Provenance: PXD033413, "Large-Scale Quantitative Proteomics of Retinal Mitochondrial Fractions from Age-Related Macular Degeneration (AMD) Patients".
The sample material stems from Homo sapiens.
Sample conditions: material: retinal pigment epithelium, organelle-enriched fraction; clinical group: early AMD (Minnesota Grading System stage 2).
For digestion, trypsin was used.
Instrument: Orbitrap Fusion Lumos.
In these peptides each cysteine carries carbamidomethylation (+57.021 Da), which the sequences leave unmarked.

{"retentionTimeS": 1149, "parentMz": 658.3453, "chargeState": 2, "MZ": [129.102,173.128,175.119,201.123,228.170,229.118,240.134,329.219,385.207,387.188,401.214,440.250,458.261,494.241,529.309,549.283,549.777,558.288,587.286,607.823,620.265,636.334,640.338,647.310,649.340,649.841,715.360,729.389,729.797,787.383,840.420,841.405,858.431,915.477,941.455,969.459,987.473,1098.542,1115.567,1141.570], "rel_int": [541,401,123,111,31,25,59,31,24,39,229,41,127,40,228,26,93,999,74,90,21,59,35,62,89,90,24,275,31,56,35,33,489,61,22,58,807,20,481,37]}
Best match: TVKEEAEKPER (prob. 0.99)
Bond coverage: 8 of 10
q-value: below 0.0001
Protein match: Glucosidase 2 subunit beta (PRKCSH, P14314)
Location: 178-188
Species: Homo sapiens
Residues whose order the peaks leave open: A6-E7, P9-E10
Peak assignments: 175.119 (y1); 401.214 (y3); 529.309 (y4); 729.389 (y6); 858.431 (y7); 987.473 (y8); 494.241 (y8^2); 1115.567 (y9); 558.288 (y9^2); 607.823 (y10^2); 201.123 (b2); 329.219 (b3); 458.261 (b4); 787.383 (b7); 915.477 (b8); 1141.570 (b10); 840.420 (y7-H2O); 841.405 (y7-NH3); 969.459 (y8-H2O); 1098.542 (y9-NH3); 549.283 (y9-H2O^2); 549.777 (y9-NH3^2); 440.250 (b4-H2O); 173.128 (a2); 649.340 (precursor-H2O^2); 228.170 (internal VK); 387.188 (internal KEE); 649.841 (precursor-H2O^2+i)